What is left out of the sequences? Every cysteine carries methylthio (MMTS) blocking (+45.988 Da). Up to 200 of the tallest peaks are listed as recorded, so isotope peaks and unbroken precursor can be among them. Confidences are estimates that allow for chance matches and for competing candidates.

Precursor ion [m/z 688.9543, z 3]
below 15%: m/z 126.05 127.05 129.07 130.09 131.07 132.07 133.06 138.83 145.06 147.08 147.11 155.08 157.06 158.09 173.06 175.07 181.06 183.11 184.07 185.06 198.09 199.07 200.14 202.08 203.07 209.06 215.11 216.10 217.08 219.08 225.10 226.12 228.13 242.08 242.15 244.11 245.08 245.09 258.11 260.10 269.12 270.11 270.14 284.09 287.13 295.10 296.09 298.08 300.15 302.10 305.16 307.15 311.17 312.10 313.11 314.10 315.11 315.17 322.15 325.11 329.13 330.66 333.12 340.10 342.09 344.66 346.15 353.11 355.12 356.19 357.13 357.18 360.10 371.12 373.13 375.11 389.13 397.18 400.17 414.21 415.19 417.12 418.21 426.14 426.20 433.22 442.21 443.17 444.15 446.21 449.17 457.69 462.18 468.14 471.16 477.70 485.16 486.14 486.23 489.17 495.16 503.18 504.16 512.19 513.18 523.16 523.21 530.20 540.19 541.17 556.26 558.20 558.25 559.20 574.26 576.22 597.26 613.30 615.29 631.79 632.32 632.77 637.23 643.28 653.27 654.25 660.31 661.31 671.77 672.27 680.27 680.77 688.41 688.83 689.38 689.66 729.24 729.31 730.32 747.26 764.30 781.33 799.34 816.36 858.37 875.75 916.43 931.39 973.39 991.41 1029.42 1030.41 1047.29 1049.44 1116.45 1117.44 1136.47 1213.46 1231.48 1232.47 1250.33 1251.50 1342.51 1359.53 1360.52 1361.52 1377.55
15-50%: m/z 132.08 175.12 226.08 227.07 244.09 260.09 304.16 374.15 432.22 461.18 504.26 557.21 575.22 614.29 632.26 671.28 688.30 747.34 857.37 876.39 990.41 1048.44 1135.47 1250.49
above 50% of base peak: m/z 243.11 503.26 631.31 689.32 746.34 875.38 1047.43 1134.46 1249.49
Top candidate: NQMSNLQDSGDEDQAQER 0.99
Matched intensity: 74% | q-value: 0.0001 | From protein: Uncharacterized protein (AXG93_399s1250, A0A176WL04) | Protein positions: 1182-1199 | Species: Marchantia polymorpha | Measured neutral mass: 2063.841 Da
Identified fragments:
| m/z | ion |
|---|---|
| 175.12 | y1 |
| 304.16 | y2 |
| 432.22 | y3 |
| 503.26 | y4 |
| 631.31 | y5 |
| 746.34 | y6 |
| 875.38 | y7 |
| 990.41 | y8 |
| 1047.43 | y9 |
| 1134.46 | y10 |
| 1249.49 | y11 |
| 1377.55 | y12 |
| 243.11 | b2 |
| 374.15 | b3 |
| 461.18 | b4 |
| 575.22 | b5 |
| 816.36 | b7 |
| 931.39 | b8 |
| 158.09 | y1-NH3 |
| 287.13 | y2-NH3 |
| 414.21 | y3-H2O |
| 415.19 | y3-NH3 |
| 486.23 | y4-NH3 |
| 613.30 | y5-H2O |
| 614.29 | y5-NH3 |
| 307.15 | y5-H2O++ |
| 729.31 | y6-NH3 |
| 857.37 | y7-H2O |
| 973.39 | y8-NH3 |
| 1029.42 | y9-H2O |
| 1030.41 | y9-NH3 |
| 1116.45 | y10-H2O |
| 1117.44 | y10-NH3 |
| 1231.48 | y11-H2O |
| 1359.53 | y12-H2O |
| 1360.52 | y12-NH3 |
| 680.27 | y12-H2O++ |
| 225.10 | b2-H2O |
| 226.08 | b2-NH3 |
| 357.13 | b3-NH3 |
| 443.17 | b4-H2O |
| 444.15 | b4-NH3 |
| 557.21 | b5-H2O |
| 558.20 | b5-NH3 |
| 671.28 | b6-NH3 |
| 799.34 | b7-NH3 |
| 215.11 | a2 |
| 346.15 | a3 |
| 127.05 | int. SG-H2O |
| 145.06 | int. SG |
| 173.06 | int. GD |
| 175.07 | int. DS-CO |
| 184.07 | int. SN-H2O |
| 185.06 | int. DS-H2O |
| 200.14 | int. NL-CO |
| 202.08 | int. SN |
| 203.07 | int. DS |
| 216.10 | int. QD-CO |
| 217.08 | int. DE-CO |
| 219.08 | int. MS |
| 227.07 | int. DE-H2O |
| 228.13 | int. NL |
| 242.08 | int. DSG-H2O |
| 242.15 | int. LQ |
| 244.09 | int. QD |
| 245.08 | int. DE |
| 258.11 | int. QE |
| 260.09 | int. DSG |
| 284.09 | int. GDE-H2O |
| 302.10 | int. GDE |
| 315.11 | int. MSN-H2O |
| 315.17 | int. SNL |
| 333.12 | int. MSN |
| 342.09 | int. DED-H2O |
| 355.12 | int. EDQ-H2O |
| 356.19 | int. NLQ |
| 357.18 | int. LQD |
| 360.10 | int. DED |
| 373.13 | int. EDQ |
| 375.11 | int. DSGD |
| 389.13 | int. SGDE |
| 417.12 | int. GDED |
| 446.21 | int. MSNL |
| 244.11 | b2 M+1 |
| 305.16 | y2 M+1 |
| 433.22 | y3 M+1 |
| 462.18 | b4 M+1 |
| 504.26 | y4 M+1 |
| 559.20 | b5-NH3 M+1 |
| 576.22 | b5 M+1 |
| 615.29 | y5-NH3 M+1 |
| 632.32 | y5 M+1 |
| 680.77 | y12-H2O++ M+1 |
| 730.32 | y6-NH3 M+1 |
| 747.34 | y6 M+1 |
| 876.39 | y7 M+1 |
| 991.41 | y8 M+1 |
| 1048.44 | y9 M+1 |
| 1049.44 | y9 M+2 |
| 1135.47 | y10 M+1 |
| 1136.47 | y10 M+2 |
| 1232.47 | y11-H2O M+1 |
| 1250.49 | y11 M+1 |
| 1251.50 | y11 M+2 |
| 1361.52 | y12-NH3 M+1 |

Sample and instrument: The sample originates from Marchantia polymorpha. Digestion of the proteins employed trypsin. Fragmentation: HCD; instrument: Orbitrap Exploris 480.